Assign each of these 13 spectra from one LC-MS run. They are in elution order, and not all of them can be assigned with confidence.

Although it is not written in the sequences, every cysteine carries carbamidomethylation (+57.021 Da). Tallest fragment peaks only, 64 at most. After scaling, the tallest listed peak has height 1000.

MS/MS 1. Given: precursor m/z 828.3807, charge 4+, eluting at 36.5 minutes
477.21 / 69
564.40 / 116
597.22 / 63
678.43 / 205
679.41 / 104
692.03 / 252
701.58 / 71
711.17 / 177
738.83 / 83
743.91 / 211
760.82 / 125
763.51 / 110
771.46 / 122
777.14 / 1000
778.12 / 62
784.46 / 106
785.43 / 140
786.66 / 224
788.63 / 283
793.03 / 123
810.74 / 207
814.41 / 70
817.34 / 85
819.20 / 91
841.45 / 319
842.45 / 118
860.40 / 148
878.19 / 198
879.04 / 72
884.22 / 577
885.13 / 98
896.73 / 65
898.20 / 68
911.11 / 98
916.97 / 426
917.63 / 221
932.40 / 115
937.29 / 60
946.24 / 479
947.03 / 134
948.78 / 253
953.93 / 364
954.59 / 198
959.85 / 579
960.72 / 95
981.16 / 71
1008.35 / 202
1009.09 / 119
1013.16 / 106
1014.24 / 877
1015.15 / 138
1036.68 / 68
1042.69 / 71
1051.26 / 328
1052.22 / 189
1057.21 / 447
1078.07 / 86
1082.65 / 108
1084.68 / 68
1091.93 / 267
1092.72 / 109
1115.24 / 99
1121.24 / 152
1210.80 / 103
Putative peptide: AAEYQVANTVHESESVHPIQQLYNSGGTSR with a calcium ion in place of two protons (+37.947 Da) (unlocalised) (confidence 0.90)
Neutral mass: 3309.494 Da
Fragment matches: 477.21 (y5) | 564.40 (y6) | 678.43 (y7) | 679.41 (y7 13C) | 711.17 (y13(2+) or b13-18(2+)) | 784.46 (b14(2+)) | 786.66 (b21(3+)) | 788.63 (y21(3+)) | 841.45 (y8) | 842.45 (y8 13C) | 860.40 (y23(3+)) | 884.22 (y24(3+)) | 946.24 (b17(2+)) | 954.59 (y9) | 959.85 (y26(3+)) | 1014.24 (y27(3+)) | 1051.26 (b19(2+)) | 1057.21 (y28(3+)) | 1082.65 (y10) | 1115.24 (b20(2+)) | 1210.80 (y11)

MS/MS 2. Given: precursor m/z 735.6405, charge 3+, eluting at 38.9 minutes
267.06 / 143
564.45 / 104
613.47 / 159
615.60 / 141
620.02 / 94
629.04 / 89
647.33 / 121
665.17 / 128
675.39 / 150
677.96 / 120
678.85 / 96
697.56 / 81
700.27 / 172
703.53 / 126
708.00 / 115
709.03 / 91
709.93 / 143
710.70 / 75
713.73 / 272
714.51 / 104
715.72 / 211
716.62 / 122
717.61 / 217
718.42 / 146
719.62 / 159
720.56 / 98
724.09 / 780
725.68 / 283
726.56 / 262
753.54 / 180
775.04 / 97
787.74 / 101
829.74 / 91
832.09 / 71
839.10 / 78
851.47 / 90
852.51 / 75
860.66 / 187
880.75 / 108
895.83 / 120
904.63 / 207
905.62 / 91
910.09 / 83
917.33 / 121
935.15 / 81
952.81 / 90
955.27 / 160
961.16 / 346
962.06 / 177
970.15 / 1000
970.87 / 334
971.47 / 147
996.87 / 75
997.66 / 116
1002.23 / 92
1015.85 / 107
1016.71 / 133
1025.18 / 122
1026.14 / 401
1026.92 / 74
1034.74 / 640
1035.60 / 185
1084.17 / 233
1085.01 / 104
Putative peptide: HEMMQYEENFQSPELVR with a calcium ion in place of two protons (+37.947 Da) (unlocalised) (confidence 0.90)
Neutral mass: 2203.900 Da
Fragment matches: 267.06 (b2) | 613.47 (y5) | 615.60 (b9(2+)) | 629.04 (y10(2+)) | 700.27 (y6) | 753.54 (b11(2+)) | 775.04 (y12(2+)) | 839.10 (y13(2+)) | 904.63 (y14(2+)) | 910.09 (b14(2+)) | 970.15 (y15(2+)) | 1015.85 (b16(2+)) | 1034.74 (y16(2+))

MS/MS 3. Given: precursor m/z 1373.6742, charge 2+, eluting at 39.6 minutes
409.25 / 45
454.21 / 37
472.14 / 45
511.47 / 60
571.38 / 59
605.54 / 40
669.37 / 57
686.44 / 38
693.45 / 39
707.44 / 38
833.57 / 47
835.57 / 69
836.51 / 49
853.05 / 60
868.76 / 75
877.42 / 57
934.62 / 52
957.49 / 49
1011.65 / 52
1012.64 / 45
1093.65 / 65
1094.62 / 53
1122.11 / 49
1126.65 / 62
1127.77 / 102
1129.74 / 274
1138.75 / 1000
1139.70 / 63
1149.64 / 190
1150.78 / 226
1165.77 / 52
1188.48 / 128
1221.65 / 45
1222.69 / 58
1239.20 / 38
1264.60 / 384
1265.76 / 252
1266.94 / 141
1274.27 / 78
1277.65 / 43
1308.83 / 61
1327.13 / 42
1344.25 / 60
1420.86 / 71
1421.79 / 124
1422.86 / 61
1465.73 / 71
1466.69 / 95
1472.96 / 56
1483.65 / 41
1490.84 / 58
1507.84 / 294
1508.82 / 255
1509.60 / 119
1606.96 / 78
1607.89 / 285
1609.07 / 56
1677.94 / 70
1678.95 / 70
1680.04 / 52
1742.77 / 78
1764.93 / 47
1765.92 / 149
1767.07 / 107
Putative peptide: EAATVPGGGEISAVSGVN(deam)GSAVETQQTTK (confidence 0.55) or EAATVPGGGEISAVSGVNGSAVETQQ(deam)TTK (confidence 0.05) or EAATVPGGGEISAVSGVNGSAVETQ(deam)QTTK (confidence 0.05)
The doubt is over which residue is modified.
Neutral mass: 2745.334 Da
Fragment matches, assuming the first: 605.54 (y5) | 835.57 (y7) | 934.62 (y8) | 1149.64 (y11) | 1221.65 (b14-18) | 1264.60 (y12) | 1265.76 (y12 13C) | 1308.83 (b15-18) | 1420.86 (y14) | 1490.84 (y15-17) | 1507.84 (y15) | 1508.82 (y15 13C) | 1606.96 (y16) | 1677.94 (y17) | 1678.95 (y17 13C) | 1764.93 (y18)

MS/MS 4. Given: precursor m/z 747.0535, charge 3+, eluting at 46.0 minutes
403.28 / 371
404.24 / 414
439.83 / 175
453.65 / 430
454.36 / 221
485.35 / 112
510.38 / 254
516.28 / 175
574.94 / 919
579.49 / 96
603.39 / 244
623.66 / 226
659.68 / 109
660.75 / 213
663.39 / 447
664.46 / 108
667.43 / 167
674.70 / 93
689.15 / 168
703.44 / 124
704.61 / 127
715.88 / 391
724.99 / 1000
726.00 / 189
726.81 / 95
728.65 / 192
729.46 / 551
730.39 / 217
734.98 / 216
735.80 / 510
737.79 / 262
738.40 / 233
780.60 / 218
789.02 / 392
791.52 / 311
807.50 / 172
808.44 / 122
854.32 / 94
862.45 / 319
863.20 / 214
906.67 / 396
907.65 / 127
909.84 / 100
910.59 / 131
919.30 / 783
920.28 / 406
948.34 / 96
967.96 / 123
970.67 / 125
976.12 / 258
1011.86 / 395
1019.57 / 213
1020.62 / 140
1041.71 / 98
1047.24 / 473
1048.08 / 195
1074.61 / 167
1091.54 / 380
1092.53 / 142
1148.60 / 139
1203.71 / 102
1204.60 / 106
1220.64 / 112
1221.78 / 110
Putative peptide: unassigned
Neutral mass: 2238.139 Da

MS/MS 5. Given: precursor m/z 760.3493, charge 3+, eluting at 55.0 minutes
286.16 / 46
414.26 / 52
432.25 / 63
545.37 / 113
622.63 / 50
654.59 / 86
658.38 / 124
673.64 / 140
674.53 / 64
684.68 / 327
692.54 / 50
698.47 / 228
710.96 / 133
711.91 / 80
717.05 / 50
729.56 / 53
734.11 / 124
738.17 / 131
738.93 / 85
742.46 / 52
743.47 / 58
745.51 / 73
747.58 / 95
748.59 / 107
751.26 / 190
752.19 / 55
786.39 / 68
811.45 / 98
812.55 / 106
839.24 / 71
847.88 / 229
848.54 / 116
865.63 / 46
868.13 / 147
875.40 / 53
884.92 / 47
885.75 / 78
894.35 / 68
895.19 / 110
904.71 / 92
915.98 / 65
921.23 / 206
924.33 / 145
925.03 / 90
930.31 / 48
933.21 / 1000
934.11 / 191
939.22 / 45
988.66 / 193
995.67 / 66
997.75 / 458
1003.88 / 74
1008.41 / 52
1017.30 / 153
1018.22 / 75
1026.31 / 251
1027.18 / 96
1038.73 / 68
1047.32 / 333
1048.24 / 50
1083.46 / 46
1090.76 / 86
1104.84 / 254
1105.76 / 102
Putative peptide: DAVEGIAQEEENDAQLLQER plus a sodium ion in place of a proton (+21.982 Da), site not determined (confidence 0.90)
Neutral mass: 2278.026 Da
Fragment matches: 414.26 (y3-18) | 432.25 (y3) | 545.37 (y4) | 654.59 (b12(2+)) | 658.38 (y5) | 747.58 (b14(2+)) | 748.59 (y12(2+)) | 786.39 (y6) | 811.45 (b15(2+)) | 812.55 (y13(2+)) | 847.88 (y14(2+)) | 868.13 (b16(2+)) | 904.71 (y15(2+)) | 933.21 (y16(2+)) | 988.66 (b18(2+) or y17-18(2+)) | 997.75 (y17(2+)) | 1047.32 (y18(2+))

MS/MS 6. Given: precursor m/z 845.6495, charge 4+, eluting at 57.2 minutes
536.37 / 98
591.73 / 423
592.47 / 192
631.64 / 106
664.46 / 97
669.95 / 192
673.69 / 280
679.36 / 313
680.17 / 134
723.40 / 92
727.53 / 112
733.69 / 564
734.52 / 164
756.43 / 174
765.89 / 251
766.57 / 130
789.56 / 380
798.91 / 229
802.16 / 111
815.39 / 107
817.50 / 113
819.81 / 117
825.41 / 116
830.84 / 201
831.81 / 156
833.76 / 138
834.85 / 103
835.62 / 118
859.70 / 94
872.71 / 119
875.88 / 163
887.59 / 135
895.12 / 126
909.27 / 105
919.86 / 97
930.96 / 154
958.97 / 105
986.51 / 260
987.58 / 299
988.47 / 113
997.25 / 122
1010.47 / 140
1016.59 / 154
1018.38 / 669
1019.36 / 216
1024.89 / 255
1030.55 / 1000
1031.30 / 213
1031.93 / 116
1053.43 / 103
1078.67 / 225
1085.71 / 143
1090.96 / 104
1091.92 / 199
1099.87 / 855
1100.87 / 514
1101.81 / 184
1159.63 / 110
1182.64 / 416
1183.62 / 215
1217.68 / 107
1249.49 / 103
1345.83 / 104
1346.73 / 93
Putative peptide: none found
Neutral mass: 3378.569 Da

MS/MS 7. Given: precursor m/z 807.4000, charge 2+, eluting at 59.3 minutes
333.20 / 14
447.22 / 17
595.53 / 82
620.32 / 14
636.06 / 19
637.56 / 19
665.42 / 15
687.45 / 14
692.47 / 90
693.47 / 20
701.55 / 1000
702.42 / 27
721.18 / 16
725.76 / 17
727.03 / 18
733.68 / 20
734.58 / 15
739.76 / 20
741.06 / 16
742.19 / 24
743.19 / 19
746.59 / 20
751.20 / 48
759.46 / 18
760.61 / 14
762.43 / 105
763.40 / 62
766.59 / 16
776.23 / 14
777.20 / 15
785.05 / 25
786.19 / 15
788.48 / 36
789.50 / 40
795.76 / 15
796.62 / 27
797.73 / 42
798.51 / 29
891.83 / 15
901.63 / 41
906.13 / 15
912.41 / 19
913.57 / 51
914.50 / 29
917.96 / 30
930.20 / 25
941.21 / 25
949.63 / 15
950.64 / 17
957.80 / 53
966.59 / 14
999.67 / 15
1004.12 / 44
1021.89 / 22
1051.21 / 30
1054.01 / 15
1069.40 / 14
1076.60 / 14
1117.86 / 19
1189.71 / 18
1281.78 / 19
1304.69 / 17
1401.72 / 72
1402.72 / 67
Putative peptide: IVPDLYPEGFQWK with a sodium ion in place of a proton (+21.982 Da); the site is not settled (confidence 0.90)
Neutral mass: 1612.785 Da
Fragment matches: 595.53 (y9(2+)) | 692.47 (y11-18(2+)) | 701.55 (b6 or y11(2+)) | 751.20 (y12(2+)) | 913.57 (y7) | 914.50 (y7 13C) | 1401.72 (y11) | 1402.72 (y11 13C)

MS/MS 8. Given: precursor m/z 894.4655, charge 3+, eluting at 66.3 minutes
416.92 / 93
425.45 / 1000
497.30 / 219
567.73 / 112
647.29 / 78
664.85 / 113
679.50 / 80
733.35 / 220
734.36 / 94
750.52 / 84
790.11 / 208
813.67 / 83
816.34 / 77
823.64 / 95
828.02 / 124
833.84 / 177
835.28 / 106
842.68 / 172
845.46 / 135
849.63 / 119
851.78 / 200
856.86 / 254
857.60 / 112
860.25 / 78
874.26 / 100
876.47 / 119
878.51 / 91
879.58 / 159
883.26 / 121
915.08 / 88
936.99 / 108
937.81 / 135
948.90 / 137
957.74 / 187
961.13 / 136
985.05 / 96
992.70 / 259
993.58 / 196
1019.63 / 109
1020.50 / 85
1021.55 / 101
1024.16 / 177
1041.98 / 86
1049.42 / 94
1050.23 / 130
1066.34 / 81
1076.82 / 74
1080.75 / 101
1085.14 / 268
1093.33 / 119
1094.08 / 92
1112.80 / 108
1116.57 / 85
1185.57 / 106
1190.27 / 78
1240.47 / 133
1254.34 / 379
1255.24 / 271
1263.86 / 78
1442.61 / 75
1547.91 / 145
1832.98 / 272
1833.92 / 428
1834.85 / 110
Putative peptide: no peptide assigned
Neutral mass: 2680.375 Da

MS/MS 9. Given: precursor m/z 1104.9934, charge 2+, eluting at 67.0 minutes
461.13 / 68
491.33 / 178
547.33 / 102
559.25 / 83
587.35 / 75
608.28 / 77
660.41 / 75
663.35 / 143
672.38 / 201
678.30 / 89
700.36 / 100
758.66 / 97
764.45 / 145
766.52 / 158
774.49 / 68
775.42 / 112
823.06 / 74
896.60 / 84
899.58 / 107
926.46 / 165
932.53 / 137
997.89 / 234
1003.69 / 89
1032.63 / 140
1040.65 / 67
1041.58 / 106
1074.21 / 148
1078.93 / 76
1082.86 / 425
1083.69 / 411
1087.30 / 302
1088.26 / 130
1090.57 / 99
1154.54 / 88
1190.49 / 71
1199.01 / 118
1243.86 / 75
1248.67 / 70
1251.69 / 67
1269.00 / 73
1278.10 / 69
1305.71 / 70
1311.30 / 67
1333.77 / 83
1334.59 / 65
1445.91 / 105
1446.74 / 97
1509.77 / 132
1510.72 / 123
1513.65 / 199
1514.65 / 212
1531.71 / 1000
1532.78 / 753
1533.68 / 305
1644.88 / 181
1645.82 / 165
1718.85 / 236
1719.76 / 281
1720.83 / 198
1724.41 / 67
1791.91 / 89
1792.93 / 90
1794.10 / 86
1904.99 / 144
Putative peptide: SQMAFLPEENYITGDWTGK with a sodium ion in place of a proton (+21.982 Da) (unlocalised) (confidence 0.90)
Neutral mass: 2207.972 Da
Fragment matches: 491.33 (y4) | 547.33 (b5-18) | 660.41 (b6-18) | 663.35 (y6) | 678.30 (b6) | 764.45 (y7) | 766.52 (y13(2+)) | 775.42 (b7) | 823.06 (y14(2+)) | 896.60 (y15(2+)) | 926.46 (b8) | 1040.65 (y9) | 1154.54 (y10) | 1513.65 (y13-18) | 1514.65 (y13-17) | 1531.71 (y13) | 1532.78 (y13 13C) | 1644.88 (y14) | 1645.82 (y14 13C) | 1718.85 (b15) | 1719.76 (b15 13C) | 1791.91 (y15) | 1792.93 (y15 13C) | 1904.99 (b16)

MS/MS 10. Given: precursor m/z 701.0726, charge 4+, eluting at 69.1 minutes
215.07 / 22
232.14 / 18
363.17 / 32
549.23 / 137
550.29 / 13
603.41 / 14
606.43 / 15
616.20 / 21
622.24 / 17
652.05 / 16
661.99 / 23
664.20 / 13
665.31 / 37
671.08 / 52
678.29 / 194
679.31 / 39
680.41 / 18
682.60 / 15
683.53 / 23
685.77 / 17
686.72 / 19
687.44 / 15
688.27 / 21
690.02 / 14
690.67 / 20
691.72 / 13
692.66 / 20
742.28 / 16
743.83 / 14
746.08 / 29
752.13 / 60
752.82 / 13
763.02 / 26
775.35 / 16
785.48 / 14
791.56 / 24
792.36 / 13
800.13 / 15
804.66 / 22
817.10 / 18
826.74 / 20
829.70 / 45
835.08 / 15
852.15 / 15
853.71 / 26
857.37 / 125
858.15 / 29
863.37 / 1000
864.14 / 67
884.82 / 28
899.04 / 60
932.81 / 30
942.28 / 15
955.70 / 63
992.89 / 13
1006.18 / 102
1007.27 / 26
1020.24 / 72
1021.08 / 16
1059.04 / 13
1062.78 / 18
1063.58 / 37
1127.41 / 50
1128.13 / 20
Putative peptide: TITAEAVGLDNAPGHYTNFLEWMGR with a calcium ion in place of two protons (+37.947 Da) (unlocalised) (confidence 0.90)
Neutral mass: 2800.261 Da
Fragment matches: 363.17 (y3) | 549.23 (y4) | 550.29 (y4 13C) | 678.29 (y5) | 679.31 (y5 13C) | 791.56 (y6) | 804.66 (y13(2+)) | 857.37 (y23-18(3+) or y23-17(3+)) | 863.37 (y23(3+)) | 1006.18 (b19(2+))

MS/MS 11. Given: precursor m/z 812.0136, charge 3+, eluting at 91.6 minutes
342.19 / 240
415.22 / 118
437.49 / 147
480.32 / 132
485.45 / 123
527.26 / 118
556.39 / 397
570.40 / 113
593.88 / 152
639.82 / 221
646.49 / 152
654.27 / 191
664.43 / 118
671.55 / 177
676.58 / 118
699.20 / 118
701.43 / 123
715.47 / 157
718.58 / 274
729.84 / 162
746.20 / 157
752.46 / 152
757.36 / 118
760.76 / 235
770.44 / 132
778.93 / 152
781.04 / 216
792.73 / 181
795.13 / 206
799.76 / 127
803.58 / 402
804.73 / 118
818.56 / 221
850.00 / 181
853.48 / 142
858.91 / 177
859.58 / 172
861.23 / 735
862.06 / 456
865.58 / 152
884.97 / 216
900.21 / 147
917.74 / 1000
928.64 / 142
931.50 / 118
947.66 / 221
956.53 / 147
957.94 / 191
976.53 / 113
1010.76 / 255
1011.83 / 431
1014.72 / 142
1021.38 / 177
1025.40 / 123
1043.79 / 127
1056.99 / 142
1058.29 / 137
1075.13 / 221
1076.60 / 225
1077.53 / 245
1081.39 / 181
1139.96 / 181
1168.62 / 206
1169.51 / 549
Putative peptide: VGEEWLDFMTQEEFDAFYR, carrying a sodium ion in place of a proton (+21.982 Da) at an undetermined site (confidence 0.90)
Neutral mass: 2433.019 Da
Fragment matches: 415.22 (b4) | 485.45 (y3) | 556.39 (y4) | 664.43 (y10(2+)) | 671.55 (y5) | 729.84 (y11(2+)) | 803.58 (y12(2+)) | 818.56 (y6) | 861.23 (y13(2+)) | 917.74 (y14(2+)) | 947.66 (y7) | 976.53 (b8) | 1010.76 (y15(2+)) | 1075.13 (y16(2+)) | 1139.96 (y17(2+))

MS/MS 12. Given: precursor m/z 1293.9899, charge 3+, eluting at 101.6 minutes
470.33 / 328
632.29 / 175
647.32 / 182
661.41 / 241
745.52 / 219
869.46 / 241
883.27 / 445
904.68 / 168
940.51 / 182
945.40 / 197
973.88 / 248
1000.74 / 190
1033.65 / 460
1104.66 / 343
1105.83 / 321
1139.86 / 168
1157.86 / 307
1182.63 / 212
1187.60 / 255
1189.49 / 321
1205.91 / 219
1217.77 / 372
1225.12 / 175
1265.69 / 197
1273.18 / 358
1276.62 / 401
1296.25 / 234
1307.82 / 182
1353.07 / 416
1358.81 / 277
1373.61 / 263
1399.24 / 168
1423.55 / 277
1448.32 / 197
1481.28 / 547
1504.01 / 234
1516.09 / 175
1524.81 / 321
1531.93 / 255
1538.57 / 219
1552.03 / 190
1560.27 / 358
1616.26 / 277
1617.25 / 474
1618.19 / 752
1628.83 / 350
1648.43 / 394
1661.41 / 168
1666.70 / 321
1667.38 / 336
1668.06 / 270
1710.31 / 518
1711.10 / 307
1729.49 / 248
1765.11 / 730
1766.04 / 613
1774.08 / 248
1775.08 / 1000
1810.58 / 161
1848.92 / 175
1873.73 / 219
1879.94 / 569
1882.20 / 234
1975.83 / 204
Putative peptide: CTAGASVDASDVAALLVEGIVDPHAELLAETVTNNISR at M+1 (confidence 0.90)
Calculated monoisotopic mass: 3877.9368 Da | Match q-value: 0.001 | Neutral mass: 3878.948 Da (M+1 peak)
Fragment matches: 647.32 (b7) | 883.27 (y16(2+)) | 904.68 (y8) | 940.51 (y17(2+)) | 1000.74 (b21(2+)) | 1033.65 (y9) | 1104.66 (y10) | 1139.86 (y21(2+)) | 1187.60 (b13-18) | 1189.49 (y22(2+)) | 1217.77 (y11) | 1276.62 (b14) | 1373.61 (y26(2+)) | 1617.25 (y31(2+)) | 1666.70 (y32(2+)) | 1668.06 (y15) | 1710.31 (y33(2+)) | 1765.11 (y16) | 1766.04 (y16 13C) | 1774.08 (y35(2+)) | 1879.94 (y17)

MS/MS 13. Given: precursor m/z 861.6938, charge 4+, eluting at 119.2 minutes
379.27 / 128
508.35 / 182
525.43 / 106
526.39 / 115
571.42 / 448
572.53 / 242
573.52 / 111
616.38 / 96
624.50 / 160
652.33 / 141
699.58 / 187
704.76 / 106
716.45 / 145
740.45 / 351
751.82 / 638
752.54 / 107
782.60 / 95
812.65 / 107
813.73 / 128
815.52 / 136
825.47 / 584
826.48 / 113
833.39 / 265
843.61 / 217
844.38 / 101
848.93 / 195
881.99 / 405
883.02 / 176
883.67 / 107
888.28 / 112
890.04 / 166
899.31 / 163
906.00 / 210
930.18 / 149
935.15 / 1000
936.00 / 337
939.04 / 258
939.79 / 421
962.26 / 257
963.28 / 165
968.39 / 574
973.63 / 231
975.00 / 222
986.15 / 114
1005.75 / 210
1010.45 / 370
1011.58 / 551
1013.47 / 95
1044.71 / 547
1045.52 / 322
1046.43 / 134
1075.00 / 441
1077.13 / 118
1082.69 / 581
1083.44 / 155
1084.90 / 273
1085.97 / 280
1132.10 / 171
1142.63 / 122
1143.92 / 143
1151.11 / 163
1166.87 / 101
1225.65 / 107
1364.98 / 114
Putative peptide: QALTEVSAFDVLEAADLFAQAFSNALKPAVER, carrying a sodium ion in place of a proton (+21.982 Da) at an undetermined site (confidence 0.90)
Neutral mass: 3442.746 Da
Fragment matches: 525.43 (b5-18) | 526.39 (b5-17) | 571.42 (y5) | 624.50 (b6-18) | 652.33 (y12(2+)) | 699.58 (y6) | 751.82 (y14(2+)) | 782.60 (b8-18) | 812.65 (y7) | 833.39 (b16-18(2+) or y23(3+)) | 883.67 (y8) | 935.15 (y26(3+)) | 975.00 (y18(2+)) | 1010.45 (y19(2+)) | 1044.71 (y29(3+)) | 1075.00 (y20(2+)) | 1082.69 (y30(3+)) | 1084.90 (y10)

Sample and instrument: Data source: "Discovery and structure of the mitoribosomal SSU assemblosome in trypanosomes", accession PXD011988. The material is from Trypanosoma brucei brucei TREU927. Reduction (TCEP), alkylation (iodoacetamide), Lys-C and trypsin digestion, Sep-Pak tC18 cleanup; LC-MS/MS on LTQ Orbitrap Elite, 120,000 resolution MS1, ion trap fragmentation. Conditions of this sample: strain: TREU927; material: affinity-purified mitoribosomal small subunit assembly intermediate. The digest was prepared with trypsin. Instrument = LTQ Orbitrap Elite. Fragments were measured at unit resolution, so match them within 0.5 m/z.